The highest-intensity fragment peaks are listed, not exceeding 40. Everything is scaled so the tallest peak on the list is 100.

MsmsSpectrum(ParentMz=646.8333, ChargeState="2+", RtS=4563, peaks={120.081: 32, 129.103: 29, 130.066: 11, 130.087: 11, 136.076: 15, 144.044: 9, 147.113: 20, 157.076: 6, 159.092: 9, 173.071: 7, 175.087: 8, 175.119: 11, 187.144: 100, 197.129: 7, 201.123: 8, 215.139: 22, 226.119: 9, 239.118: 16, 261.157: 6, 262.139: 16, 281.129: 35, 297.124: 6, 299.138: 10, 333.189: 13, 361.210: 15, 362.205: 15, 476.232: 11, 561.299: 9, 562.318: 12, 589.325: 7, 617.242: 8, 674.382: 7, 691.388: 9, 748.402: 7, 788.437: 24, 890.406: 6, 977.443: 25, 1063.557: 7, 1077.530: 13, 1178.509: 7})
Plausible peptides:
1) QTFQNIIDSAR (prob. 95%)
Elemental formula: C55H89N17O19 | Error: -0.0 ppm | Matched intensity: 17% | Backbone bonds with an ion: 6 of 10 | Observed mass: 1291.652 Da
Assigned peaks:
120.081 immonium F
175.119 y_1
333.189 y_3
561.299 y_5
674.382 y_6
788.437 y_7
1063.557 y_9
Probable second peptide in the scan: TLEEAWSLTNK (2+, m/z 646.33): y_1 147.113, b_2 215.139, y_2 261.157, y_3 362.205, y_5 562.318, y_6 748.402, y_9 1077.530

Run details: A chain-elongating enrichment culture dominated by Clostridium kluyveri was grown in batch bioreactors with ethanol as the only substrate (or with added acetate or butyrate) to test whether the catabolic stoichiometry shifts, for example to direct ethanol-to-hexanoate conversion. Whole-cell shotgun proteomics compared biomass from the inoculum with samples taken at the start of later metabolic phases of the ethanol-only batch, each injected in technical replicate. Recorded for this sample: organism: Clostridium kluyveri-dominated enrichment culture; material: cell pellet; medium: mineral medium. The protein sample was treated with trypsin for digestion. Recorded with HCD fragmentation (instrument: Q Exactive).